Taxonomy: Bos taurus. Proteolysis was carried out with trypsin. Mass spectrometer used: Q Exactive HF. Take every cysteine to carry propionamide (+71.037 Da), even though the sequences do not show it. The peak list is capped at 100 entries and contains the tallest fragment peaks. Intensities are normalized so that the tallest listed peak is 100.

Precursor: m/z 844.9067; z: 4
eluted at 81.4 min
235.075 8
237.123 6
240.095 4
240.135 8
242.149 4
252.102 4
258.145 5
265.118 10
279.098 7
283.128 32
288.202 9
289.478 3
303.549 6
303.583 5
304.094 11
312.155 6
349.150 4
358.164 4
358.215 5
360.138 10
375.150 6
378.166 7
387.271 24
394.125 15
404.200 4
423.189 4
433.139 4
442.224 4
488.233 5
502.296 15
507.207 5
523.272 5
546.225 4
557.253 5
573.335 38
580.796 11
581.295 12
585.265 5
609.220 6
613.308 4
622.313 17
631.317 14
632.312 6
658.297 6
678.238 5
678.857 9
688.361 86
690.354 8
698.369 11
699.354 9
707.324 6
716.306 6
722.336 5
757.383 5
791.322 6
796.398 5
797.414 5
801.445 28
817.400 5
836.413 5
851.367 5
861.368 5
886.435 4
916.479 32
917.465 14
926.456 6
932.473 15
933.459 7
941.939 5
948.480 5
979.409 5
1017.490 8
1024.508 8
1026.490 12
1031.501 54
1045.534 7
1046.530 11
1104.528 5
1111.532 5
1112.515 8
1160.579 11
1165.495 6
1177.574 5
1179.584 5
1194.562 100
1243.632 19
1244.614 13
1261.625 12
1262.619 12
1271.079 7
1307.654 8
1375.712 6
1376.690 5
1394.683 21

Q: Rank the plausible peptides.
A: TEEKPIFSLDTISSAESM(ox)SIYDDIDADVLR
Certainty: 99%

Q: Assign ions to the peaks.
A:
- 235.075: int SM(ox)
- 240.135: int EK-H2O
- 258.145: int EK
- 279.098: int YD
- 288.202: y2
- 360.138: b3
- 375.150: int SSAE
- 387.271: y3
- 394.125: int YDD
- 488.233: b4
- 502.296: y4
- 507.207: int IYDD
- 523.272: b9^2+
- 573.335: y5
- 580.796: b10^2+
- 581.295: b10^2+ 13C
- 622.313: b11-H2O^2+
- 631.317: b11^2+
- 678.857: b12-H2O^2+
- 688.361: y6
- 698.369: b6
- 801.445: y7
- 916.479: y8
- 932.473: b8
- 1026.490: b19-H2O^2+
- 1031.501: y9
- 1160.579: b10
- 1194.562: y10
- 1243.632: b11-H2O
- 1244.614: b11-NH3
- 1261.625: b11
- 1262.619: b11 13C
- 1307.654: y11
- 1394.683: y12

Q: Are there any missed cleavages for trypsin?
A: There are none.